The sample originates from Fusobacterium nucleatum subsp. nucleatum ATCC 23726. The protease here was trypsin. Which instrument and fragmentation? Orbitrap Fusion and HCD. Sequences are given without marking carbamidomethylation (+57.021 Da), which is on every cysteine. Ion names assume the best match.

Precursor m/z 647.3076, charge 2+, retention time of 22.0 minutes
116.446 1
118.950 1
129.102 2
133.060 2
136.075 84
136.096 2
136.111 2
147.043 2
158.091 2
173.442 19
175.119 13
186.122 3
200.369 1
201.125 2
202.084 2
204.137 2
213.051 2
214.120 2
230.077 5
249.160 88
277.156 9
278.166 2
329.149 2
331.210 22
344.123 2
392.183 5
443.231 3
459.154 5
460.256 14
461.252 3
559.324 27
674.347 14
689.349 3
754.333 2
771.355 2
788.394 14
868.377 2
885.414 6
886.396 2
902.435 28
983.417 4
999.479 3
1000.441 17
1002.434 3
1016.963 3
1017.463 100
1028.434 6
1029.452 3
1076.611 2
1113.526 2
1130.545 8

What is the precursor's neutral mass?
The neutral mass is 1292.601 Da, from (m/z − 1.00728) × 2.

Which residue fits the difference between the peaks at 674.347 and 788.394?
The distance between the peaks is 114.047, which fits the residue mass of asparagine (N), 114.043.

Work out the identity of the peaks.
175.119: y1+ +R | 331.210: y3+ +GV | 460.256: y4+ +E | 559.324: y5+ +V | 674.347: y6+ +D | 788.394: y7+ +N | 902.435: y8+ +N | 1017.463: y9+ +D | 1130.545: y10+ +I | 277.156: b2+ +YI | 392.183: b3+ +D | 158.091: y1-NH3+ | 443.231: y4-NH3+ | 771.355: y7-NH3+ | 885.414: y8-NH3+ | 1000.441: y9-NH3+ | 1113.526: y10-NH3+ | 249.160: a2+ | 202.084: int(DN-CO) | 230.077: int(DN) | 329.149: int(NDV) | 344.123: int(DNN) | 136.075: imm(Y)

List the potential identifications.
1) YIDNNDVEGVR [very strong]

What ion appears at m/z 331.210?
For m/z 331.210, the assignment is y3+: the last 3 residues (GVR), charge 1+.